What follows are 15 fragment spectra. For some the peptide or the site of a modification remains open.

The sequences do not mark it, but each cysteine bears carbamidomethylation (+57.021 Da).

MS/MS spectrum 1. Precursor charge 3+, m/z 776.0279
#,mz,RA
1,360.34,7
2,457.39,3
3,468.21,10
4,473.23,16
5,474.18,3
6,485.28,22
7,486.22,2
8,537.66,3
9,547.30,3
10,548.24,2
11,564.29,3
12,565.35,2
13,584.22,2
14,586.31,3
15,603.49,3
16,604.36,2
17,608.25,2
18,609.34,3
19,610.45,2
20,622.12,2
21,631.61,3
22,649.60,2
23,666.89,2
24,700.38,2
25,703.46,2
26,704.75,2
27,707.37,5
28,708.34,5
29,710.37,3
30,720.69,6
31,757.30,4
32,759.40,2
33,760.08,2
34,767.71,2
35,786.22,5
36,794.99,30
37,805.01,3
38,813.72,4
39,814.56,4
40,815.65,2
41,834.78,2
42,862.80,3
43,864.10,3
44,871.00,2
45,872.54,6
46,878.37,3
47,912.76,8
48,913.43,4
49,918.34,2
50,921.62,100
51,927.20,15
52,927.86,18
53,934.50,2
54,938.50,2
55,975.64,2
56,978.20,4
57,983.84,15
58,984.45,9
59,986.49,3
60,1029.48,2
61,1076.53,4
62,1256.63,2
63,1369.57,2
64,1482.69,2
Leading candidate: SGLNIPGVAES[+79.9663]YDEGGNLINAR [90%]; alternatively SGLNIPGVAESY[+79.9663]DEGGNLINAR [5%]
Positional isomers that this scan does not fully resolve.
Elemental formula: C95H153N28O38P
Neutral mass: 2325.062 Da
Fragment matches (best match):
y17++: 921.62
y14++: 794.99
b5: 485.28
b18++: 927.86
y4: 473.23
b19++: 983.84
b5-NH3: 468.21
y17-H2O++ or y17-NH3++: 912.76
y3: 360.34
y17-H3PO4++: 872.54
b21++: 1076.53
y18++: 978.20
y5: 586.31
b18-H3PO4++: 878.37
y4 M+1: 474.18
b6-H2O: 564.29
b17++: 871.00
b10: 938.50
b18-H2O++: 918.34
y13++: 759.40
y6: 700.38
b5 M+1: 486.22

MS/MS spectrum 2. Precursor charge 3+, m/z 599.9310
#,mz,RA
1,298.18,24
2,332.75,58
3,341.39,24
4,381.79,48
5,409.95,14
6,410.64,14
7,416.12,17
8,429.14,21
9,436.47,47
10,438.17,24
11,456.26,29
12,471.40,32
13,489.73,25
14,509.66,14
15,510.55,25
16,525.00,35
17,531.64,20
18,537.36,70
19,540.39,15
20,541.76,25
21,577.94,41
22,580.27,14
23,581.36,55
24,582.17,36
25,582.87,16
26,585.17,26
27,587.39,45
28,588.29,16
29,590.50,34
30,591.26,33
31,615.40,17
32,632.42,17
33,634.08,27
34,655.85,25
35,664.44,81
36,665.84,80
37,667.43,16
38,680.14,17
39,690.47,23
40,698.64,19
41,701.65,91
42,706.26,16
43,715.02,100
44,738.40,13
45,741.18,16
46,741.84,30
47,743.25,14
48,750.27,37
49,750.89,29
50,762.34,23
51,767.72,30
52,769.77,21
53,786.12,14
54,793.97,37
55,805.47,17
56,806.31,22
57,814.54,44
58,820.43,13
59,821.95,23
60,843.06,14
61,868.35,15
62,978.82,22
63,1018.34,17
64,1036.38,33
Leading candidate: LGQATYADSEPS[+79.9663]VHSR [50%]; alternatively LGQATYADSEPSVHS[+79.9663]R [45%]
Positional isomers that this scan does not fully resolve.
Neutral mass: 1796.771 Da
Fragment matches (best match):
y12++: 715.02
y11++: 664.44
y12-H3PO4++: 665.84
y6++: 381.79
y14++: 814.54
y15-H3PO4++: 793.97
y13++: 750.27
b10: 1036.38
b6: 634.08
y8++: 489.73
y6: 762.34
y11-H3PO4++: 615.40
y10++: 582.87
y15++: 843.06
b8: 820.43

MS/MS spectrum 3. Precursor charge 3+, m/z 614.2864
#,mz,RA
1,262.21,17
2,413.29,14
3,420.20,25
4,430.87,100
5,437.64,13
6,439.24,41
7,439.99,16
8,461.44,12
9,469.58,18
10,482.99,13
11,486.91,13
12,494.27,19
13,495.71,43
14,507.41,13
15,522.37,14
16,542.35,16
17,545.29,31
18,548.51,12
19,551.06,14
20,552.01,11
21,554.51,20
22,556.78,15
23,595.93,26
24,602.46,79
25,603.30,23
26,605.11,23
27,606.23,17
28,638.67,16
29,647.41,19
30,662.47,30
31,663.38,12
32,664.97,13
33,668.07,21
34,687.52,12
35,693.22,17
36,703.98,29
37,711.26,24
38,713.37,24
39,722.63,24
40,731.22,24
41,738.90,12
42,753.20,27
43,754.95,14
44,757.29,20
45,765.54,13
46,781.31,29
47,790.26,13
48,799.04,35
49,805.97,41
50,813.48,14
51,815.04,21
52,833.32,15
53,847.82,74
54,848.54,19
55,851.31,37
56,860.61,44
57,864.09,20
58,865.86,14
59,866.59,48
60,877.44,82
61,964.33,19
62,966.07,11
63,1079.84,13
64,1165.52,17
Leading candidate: VLGQAGS[+79.9663]SALSQNQSGEK [90%]; alternatively VLGQAGSS[+79.9663]ALSQNQSGEK [5%]
Positional isomers that this scan does not fully resolve.
Elemental formula: C71H122N23O32P
Neutral mass: 1839.837 Da
Fragment matches (best match):
y8: 877.44
b17++: 847.82
b10-H3PO4: 866.59
y9++: 495.71
y8++: 439.24
b9: 851.31
b17-H3PO4++: 799.04
y6: 662.47
y4: 420.20
y14++: 722.63
b14++: 711.26
y16++: 815.04
b10: 964.33
b13++: 647.41
b7: 693.22
b15++: 754.95
b10++: 482.99
y7: 790.26
y6 M+1: 663.38

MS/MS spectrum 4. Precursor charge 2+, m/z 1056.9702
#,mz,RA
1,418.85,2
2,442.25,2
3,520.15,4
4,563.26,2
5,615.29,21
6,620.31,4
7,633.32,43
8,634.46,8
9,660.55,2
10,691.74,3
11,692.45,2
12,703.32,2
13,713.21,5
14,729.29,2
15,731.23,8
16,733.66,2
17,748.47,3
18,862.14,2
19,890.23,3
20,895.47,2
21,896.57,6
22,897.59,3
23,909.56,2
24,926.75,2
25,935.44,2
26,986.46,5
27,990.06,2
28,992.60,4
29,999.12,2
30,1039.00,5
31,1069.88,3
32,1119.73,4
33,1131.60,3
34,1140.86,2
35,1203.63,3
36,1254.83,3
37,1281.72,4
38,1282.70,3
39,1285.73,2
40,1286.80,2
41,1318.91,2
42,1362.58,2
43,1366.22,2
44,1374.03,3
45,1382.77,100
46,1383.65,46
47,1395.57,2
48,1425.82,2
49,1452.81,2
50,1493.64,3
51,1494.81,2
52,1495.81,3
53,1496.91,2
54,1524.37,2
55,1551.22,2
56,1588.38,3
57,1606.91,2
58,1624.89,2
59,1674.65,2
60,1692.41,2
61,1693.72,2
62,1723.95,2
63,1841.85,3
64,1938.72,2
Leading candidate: T[+79.9663]GSYELPPYEYLGAAVM[+15.9949]R [60%]; alternatively TGS[+79.9663]YELPPYEYLGAAVM[+15.9949]R [35%]
Positional isomers that this scan does not fully resolve.
Neutral mass: 2111.926 Da
Fragment matches (best match):
y12: 1382.77
y12 M+1: 1383.65
b6-H3PO4: 633.32
b6: 731.23
b6-H3PO4 M+1: 634.46
y8: 896.57
b6-H2O: 713.21
b10-H3PO4: 1119.73
b5-H3PO4: 520.15
y6: 620.31
y8 M+1: 897.59
y13++: 748.47
b12: 1493.64
y13: 1495.81
y11: 1285.73
y14: 1624.89
y11 M+1: 1286.80
b13-H3PO4: 1452.81
y5: 563.26
y13 M+1: 1496.91
y14-H2O: 1606.91
b12-H3PO4: 1395.57
b16-H3PO4: 1693.72
b12 M+1: 1494.81
b11-H2O: 1362.58

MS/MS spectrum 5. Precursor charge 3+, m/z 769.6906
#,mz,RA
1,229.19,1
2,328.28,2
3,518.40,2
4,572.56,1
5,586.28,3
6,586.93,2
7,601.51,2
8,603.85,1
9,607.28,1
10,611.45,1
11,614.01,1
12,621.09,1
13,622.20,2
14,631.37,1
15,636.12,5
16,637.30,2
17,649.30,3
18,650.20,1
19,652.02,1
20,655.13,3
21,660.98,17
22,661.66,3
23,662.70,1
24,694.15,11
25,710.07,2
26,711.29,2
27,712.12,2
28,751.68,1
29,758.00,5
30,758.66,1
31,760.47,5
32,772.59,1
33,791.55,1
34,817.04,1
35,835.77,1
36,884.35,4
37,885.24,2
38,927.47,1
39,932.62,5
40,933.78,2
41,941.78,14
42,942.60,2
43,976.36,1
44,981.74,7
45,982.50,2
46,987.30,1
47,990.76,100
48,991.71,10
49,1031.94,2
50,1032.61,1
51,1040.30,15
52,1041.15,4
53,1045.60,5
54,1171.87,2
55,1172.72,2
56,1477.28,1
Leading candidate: VEVPDGERSS[+79.9663]PSGGNQITLER [85%]; alternatively VEVPDGERS[+79.9663]SPSGGNQITLER [15%]
Positional isomers that this scan does not fully resolve.
Elemental formula: C91H152N29O39P
Neutral mass: 2306.050 Da
Fragment matches (best match):
y18++: 990.76
y19++: 1040.30
y17++ or y18-H3PO4++: 941.78
y19+++: 694.15
y16++: 884.35
y11++: 586.28
y4: 518.40

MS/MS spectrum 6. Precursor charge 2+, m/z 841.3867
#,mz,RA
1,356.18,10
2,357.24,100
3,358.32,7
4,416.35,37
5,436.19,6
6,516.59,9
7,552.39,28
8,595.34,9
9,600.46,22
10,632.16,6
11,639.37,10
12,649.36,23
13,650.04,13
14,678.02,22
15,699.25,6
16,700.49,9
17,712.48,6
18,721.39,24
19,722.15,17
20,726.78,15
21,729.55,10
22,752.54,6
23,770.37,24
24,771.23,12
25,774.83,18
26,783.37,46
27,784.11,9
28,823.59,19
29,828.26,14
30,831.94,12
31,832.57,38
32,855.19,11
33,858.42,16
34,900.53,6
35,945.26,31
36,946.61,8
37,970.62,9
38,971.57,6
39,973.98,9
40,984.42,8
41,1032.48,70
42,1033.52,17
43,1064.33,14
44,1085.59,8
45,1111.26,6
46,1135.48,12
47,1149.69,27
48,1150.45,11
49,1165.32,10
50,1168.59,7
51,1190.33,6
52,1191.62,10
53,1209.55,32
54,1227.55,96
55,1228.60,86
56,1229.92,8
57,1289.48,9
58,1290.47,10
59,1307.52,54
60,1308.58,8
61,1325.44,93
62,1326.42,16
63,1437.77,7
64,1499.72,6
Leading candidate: AASGS[+79.9663]PVSSEESGVPLK [98%]
Elemental formula: C67H113N18O30P
Neutral mass: 1680.759 Da
Fragment matches:
y3: 357.24
b14-H3PO4: 1227.55
b14: 1325.44
y12: 1228.60
y10: 1032.48
b14-H2O: 1307.52
prec-H2O++: 832.57
y9: 945.26
b7-H3PO4: 552.39
y15++: 770.37
y15-H3PO4++: 721.39
y13-H3PO4++: 649.36
y6: 600.46
y14-H3PO4++: 678.02
y10 M+1: 1033.52
y8: 858.42
b14 M+1: 1326.42
y14++: 726.78
b11-H2O: 1064.33
b8-H3PO4: 639.37
b5-H3PO4: 356.18
y7: 729.55
b14-H2O M+1: 1308.58
b11-H3PO4: 984.42
y3 M+1: 358.32
b16-H3PO4: 1437.77
y7-NH3: 712.48
b7-H2O: 632.16
b5-H2O: 436.19

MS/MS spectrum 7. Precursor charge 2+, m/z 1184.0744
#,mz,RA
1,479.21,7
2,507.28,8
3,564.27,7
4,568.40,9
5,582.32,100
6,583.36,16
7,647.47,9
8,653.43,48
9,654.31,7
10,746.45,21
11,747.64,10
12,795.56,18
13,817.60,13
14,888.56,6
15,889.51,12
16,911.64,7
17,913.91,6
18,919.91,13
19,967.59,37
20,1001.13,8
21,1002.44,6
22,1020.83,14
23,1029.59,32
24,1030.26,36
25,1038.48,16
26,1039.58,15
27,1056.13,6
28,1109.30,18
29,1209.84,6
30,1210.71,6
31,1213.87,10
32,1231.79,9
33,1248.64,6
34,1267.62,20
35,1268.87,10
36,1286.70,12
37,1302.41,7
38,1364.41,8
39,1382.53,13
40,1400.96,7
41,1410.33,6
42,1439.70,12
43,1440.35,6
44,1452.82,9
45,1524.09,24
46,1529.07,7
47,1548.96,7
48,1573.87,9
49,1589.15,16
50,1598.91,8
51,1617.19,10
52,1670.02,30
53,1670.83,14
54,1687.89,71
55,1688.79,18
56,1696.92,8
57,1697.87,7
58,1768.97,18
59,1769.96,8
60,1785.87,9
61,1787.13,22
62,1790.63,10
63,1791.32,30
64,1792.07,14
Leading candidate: AAS[+79.9663]GPLPAVAANGTAAGDAAAPGGVPR [99%]
Elemental formula: C97H160N31O36P
Neutral mass: 2366.134 Da
Fragment matches:
y6: 582.32
b21-H3PO4: 1687.89
y7: 653.43
y11: 967.59
y24++: 1029.59
b9-H3PO4: 746.45
y15: 1267.62
y9: 795.56
b21-NH3: 1768.97
b21-H3PO4 M+1: 1688.79
y6 M+1: 583.36
y12: 1038.48
b10-H3PO4: 817.60
b17-H2O: 1439.70
b9-H3PO4 M+1: 747.64
b8-H3PO4: 647.47
y17: 1452.82
b21: 1785.87
b15-H3PO4: 1231.79
y23++: 1001.13
b21-NH3 M+1: 1769.96
b20-H2O: 1696.92
y7 M+1: 654.31
b6-H3PO4: 479.21
b16: 1400.96
y6-H2O: 564.27
y14: 1210.71
b11-H3PO4: 888.56
b12-H3PO4: 1002.44

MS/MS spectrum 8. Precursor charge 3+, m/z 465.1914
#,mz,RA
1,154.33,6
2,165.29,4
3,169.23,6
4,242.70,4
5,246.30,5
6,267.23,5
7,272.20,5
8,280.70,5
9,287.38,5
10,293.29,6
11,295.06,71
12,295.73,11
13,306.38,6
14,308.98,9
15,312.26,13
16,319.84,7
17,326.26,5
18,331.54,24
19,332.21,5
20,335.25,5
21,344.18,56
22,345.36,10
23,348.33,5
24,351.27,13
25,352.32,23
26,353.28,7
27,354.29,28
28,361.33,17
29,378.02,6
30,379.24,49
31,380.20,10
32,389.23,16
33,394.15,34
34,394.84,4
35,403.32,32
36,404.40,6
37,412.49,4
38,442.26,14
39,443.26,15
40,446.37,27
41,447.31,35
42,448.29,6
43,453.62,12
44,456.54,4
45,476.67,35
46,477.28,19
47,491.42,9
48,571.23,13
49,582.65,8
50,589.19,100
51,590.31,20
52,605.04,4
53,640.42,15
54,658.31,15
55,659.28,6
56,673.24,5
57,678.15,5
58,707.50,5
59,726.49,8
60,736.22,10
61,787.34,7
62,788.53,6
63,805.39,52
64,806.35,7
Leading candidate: KGT[+79.9663]GFSFFGT[+79.9663]GK [99%]
Elemental formula: C58H86N14O22P2
Neutral mass: 1392.552 Da
Fragment matches:
y5: 589.19
y4-H3PO4: 344.18
b7: 805.39
b8++: 476.67
b7++: 403.32
b7-H3PO4++: 354.29
y5 M+1: 590.31
b6: 658.31
y4: 442.26
b5: 571.23
y6: 736.22
b7-H2O: 787.34
y6-H3PO4++: 319.84
b6 M+1: 659.28
b2-NH3: 169.23
b6-H3PO4++: 280.70
y5-H3PO4++: 246.30
b4-H3PO4: 326.26
b9-H3PO4++: 456.54

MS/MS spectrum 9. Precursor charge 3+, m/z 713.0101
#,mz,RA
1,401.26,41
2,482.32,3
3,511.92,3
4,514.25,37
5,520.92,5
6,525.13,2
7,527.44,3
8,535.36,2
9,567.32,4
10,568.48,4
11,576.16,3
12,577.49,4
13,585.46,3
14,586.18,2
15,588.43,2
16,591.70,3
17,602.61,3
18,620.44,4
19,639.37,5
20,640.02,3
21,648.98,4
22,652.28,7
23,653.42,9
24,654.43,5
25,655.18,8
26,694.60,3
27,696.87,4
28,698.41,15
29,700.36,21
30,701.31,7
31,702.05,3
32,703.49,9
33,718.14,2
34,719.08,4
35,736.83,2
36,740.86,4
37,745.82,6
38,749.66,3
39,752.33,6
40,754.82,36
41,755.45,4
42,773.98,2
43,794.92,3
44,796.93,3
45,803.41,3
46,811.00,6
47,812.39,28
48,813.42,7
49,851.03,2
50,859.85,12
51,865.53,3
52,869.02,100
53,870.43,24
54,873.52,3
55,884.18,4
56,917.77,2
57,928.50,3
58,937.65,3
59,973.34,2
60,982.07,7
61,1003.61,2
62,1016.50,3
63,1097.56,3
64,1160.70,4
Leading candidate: SSS[+79.9663]EERDLLGLGLADLPER [55%]; alternatively SS[+79.9663]SEERDLLGLGLADLPER [30%]; alternatively S[+79.9663]SSEERDLLGLGLADLPER [15%]
Positional isomers that this scan does not fully resolve.
Neutral mass: 2136.008 Da
Fragment matches (best match):
b16++: 869.02
y3: 401.26
y4: 514.25
b14++: 754.82
b15++: 812.39
y8: 870.43
y6: 700.36
b16-H2O++: 859.85
y17+++: 655.18
y6 M+1: 701.31
y10++: 520.92
b9: 1097.56
b11-H3PO4++: 585.46

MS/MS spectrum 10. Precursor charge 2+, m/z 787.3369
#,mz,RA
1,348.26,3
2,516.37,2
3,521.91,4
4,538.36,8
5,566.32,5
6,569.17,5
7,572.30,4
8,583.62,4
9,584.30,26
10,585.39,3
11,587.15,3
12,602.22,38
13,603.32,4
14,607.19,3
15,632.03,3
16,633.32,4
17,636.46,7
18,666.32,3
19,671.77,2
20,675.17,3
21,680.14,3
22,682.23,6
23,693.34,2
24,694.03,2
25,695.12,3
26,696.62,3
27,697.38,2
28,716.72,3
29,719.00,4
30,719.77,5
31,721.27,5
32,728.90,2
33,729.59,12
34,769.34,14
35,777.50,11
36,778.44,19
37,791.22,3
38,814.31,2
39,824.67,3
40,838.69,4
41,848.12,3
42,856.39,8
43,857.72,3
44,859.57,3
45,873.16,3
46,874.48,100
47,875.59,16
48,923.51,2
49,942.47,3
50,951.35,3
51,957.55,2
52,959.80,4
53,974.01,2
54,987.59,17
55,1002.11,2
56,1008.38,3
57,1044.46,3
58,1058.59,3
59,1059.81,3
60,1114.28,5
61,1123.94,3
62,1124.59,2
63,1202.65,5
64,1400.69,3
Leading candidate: M[+15.9949]GSGS[+79.9663]ALPGSGGSGSLR [60%]; alternatively M[+15.9949]GS[+79.9663]GSALPGSGGSGSLR [40%]
Positional isomers that this scan does not fully resolve.
Neutral mass: 1572.659 Da
Fragment matches (best match):
y10: 874.48
b7-H3PO4: 602.22
prec-H2O++: 778.44
y11: 987.59
y10 M+1: 875.59
a8: 769.34
y9: 777.50
y10-H2O: 856.39
b7-H2O: 682.23
b6-H2O: 569.17
b7-H3PO4 M+1: 603.32
y7: 633.32
b13-H3PO4: 1044.46
b6: 587.15
y12: 1058.59
b10-H2O: 923.51
b12-H3PO4: 957.55
b13-H2O: 1124.59

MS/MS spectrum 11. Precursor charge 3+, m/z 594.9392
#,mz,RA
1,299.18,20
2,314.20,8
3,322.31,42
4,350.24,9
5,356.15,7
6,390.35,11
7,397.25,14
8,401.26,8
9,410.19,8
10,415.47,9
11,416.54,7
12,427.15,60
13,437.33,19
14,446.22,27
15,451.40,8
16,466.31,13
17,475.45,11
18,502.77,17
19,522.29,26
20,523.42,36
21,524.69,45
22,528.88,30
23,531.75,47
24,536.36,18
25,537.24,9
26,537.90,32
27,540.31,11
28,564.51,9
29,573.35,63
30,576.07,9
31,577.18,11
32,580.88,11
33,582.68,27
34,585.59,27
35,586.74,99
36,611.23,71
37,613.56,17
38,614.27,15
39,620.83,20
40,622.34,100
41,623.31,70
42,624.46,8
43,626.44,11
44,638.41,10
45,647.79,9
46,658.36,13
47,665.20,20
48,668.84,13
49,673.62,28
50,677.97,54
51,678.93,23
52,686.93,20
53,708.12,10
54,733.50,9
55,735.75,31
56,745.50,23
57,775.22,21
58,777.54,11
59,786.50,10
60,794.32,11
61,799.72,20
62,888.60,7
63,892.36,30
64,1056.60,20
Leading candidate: [+42.0106]-AAQNLAPALS[+79.9663]TGEDFR [85%]; alternatively [+42.0106]-AAQNLAPALST[+79.9663]GEDFR [10%]
Positional isomers that this scan does not fully resolve.
Elemental formula: C73H116N21O29P
Neutral mass: 1781.796 Da
Fragment matches (best match):
y11++: 622.34
y10++: 586.74
b6: 611.23
y11-H3PO4++: 573.35
b4: 427.15
b11-H3PO4++: 531.75
y2: 322.31
y10-H3PO4++ or y9++: 537.90
y13++: 735.75
b9: 892.36
b5-H2O: 522.29
y13-H3PO4++: 686.93
y14++: 799.72
y3: 437.33
y8++: 502.77
b5: 540.31
b8++: 390.35
b11++: 580.88
y15-H3PO4++: 786.50
b4-NH3: 410.19

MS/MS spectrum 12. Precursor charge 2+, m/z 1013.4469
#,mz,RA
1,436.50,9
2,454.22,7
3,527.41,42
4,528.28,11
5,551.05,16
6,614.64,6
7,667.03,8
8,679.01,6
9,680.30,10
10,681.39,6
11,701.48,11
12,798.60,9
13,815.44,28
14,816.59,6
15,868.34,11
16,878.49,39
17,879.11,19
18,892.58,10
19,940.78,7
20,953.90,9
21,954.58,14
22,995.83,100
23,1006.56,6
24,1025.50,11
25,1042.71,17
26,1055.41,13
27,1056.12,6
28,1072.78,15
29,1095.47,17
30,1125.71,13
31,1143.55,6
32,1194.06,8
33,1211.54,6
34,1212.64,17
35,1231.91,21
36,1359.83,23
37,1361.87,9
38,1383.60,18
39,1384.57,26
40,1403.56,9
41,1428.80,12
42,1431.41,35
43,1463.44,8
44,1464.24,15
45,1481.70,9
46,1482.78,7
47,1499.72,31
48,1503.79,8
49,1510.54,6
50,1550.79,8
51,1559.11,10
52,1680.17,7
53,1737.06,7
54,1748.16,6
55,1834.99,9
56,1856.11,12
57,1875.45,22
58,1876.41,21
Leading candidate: ATS[+79.9663]GAGAAESTAGVNSSPPASR [65%]; alternatively ATSGAGAAES[+79.9663]TAGVNSSPPASR [10%]; alternatively AT[+79.9663]SGAGAAESTAGVNSSPPASR [10%]
Positional isomers that this scan does not fully resolve.
Neutral mass: 2024.879 Da
Fragment matches (best match):
y5: 527.41
y20-H3PO4++: 878.49
b17: 1499.72
y8: 815.44
y14: 1359.83
y11: 1042.71
y13-H2O: 1212.64
y10-NH3: 954.58
y12-H2O: 1125.71
b12: 1055.41
y7: 701.48
y5 M+1: 528.28
y14++: 680.30
b17-H2O: 1481.70
b21-NH3: 1834.99
b14: 1211.54
y12: 1143.55
y6: 614.64
y8 M+1: 816.59

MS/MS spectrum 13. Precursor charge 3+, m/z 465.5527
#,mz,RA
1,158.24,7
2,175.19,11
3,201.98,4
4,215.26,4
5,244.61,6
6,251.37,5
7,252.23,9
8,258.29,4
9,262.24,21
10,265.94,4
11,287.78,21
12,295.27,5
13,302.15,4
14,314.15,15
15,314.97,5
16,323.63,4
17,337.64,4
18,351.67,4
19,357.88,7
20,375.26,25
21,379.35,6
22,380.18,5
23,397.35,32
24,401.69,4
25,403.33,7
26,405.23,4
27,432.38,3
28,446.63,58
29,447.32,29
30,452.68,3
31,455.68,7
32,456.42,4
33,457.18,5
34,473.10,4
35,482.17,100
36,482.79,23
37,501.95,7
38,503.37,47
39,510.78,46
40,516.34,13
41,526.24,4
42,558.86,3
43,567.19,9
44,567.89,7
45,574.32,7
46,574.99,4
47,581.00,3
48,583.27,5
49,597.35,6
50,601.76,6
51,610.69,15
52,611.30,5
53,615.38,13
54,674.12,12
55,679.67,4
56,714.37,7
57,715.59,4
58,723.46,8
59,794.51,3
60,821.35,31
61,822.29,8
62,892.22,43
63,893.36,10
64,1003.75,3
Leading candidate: S[+79.9663]PSPGPAFAAGISR [65%]; alternatively SPS[+79.9663]PGPAFAAGISR [30%]
Positional isomers that this scan does not fully resolve.
Neutral mass: 1393.636 Da
Fragment matches (best match):
b10++: 482.17
b9++: 446.63
y5: 503.37
b11++: 510.78
b9: 892.22
b8: 821.35
y3: 375.26
y2: 262.24
y6++: 287.78
b13++: 610.69
b7: 674.12
y1: 175.19
b9 M+1: 893.36
y5++: 252.23
b12++: 567.19
b8-H3PO4: 723.46
b8 M+1: 822.29
y6: 574.32
b9-H3PO4: 794.51
y4: 432.38

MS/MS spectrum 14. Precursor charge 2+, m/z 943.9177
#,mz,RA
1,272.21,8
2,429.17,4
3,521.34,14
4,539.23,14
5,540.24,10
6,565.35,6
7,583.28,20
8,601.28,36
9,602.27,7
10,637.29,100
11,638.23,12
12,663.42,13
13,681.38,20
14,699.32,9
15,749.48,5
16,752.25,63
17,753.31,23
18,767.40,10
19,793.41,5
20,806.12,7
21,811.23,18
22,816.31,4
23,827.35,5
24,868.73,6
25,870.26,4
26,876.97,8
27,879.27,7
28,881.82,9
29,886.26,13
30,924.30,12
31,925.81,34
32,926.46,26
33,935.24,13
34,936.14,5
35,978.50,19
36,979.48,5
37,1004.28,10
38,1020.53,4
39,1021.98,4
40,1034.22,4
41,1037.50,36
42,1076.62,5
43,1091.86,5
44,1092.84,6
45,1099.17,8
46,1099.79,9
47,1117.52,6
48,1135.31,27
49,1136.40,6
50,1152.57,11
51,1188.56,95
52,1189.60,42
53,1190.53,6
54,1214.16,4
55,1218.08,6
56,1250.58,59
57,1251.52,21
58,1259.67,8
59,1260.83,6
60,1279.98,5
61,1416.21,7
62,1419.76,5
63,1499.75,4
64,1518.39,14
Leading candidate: S[+79.9663]AGSGSTAPLLIDPST[+79.9663]PR [35%]; alternatively SAGS[+79.9663]GSTAPLLIDPST[+79.9663]PR [20%]; alternatively S[+79.9663]AGSGSTAPLLIDPS[+79.9663]TPR [15%]; alternatively SAGSGS[+79.9663]TAPLLIDPST[+79.9663]PR [15%]
Positional isomers that this scan does not fully resolve.
Neutral mass: 1885.821 Da
Fragment matches (best match):
y5: 637.29
y10: 1188.56
y6: 752.25
b13: 1250.58
y10 M+1: 1189.60
b8-H3PO4: 601.28
b12-H3PO4: 1037.50
y6 M+1: 753.31
b13 M+1: 1251.52
y8: 978.50
y5-H3PO4: 539.23
prec-H2O++: 935.24
y5 M+1: 638.23
b13-H3PO4: 1152.57
y4: 540.24
y7-H3PO4: 767.40
b8: 699.32
y2: 272.21
y11: 1259.67
b8-H3PO4 M+1: 602.27
b12-H2O: 1117.52
y11 M+1: 1260.83
y8 M+1: 979.48
b6-H3PO4: 429.17

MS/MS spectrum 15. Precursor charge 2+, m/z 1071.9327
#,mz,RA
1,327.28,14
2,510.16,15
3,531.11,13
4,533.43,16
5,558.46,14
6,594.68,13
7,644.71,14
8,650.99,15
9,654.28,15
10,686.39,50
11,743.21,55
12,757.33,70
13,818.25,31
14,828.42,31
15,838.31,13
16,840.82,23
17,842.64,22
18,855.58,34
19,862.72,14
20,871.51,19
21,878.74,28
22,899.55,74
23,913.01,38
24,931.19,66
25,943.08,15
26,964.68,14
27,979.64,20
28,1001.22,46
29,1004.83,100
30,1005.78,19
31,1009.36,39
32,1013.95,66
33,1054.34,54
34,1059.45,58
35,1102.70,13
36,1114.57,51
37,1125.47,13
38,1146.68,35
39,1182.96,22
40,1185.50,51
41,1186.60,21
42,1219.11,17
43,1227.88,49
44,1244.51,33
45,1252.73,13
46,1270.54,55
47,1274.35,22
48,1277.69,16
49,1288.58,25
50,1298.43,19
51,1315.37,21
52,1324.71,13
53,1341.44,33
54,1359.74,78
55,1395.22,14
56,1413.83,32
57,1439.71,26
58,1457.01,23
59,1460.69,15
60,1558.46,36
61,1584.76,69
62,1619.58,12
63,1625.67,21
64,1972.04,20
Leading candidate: SDTGS[+79.9663]TTDLASQAAATAATS[+79.9663]R [30%]; alternatively SDTGS[+79.9663]TTDLASQAAATAAT[+79.9663]SR [20%]; alternatively SDTGST[+79.9663]TDLASQAAATAATS[+79.9663]R [10%]; alternatively SDTGSTT[+79.9663]DLASQAAATAATS[+79.9663]R [10%]
Positional isomers that this scan does not fully resolve.
Neutral mass: 2141.851 Da
Fragment matches (best match):
b15-H3PO4: 1359.74
y9: 899.55
y7: 757.33
y11: 1114.57
y12: 1185.50
y6: 686.39
b12-H3PO4: 1146.68
b12: 1244.51
y14: 1413.83
y8: 828.42
b15-H2O: 1439.71
b14-H3PO4: 1288.58
y12 M+1: 1186.60
y20-H3PO4++: 979.64
y18-H3PO4++: 871.51
b16-H3PO4: 1460.69
b5-H2O: 510.16

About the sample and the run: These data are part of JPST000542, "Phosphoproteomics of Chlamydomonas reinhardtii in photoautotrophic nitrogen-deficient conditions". Phosphopeptide-enriched digests of Chlamydomonas cells analysed by LC-MS/MS on an LTQ Orbitrap. The proteins had been digested by trypsin. Instrument used: LTQ Orbitrap. Fragment m/z values are accurate only to about 0.5.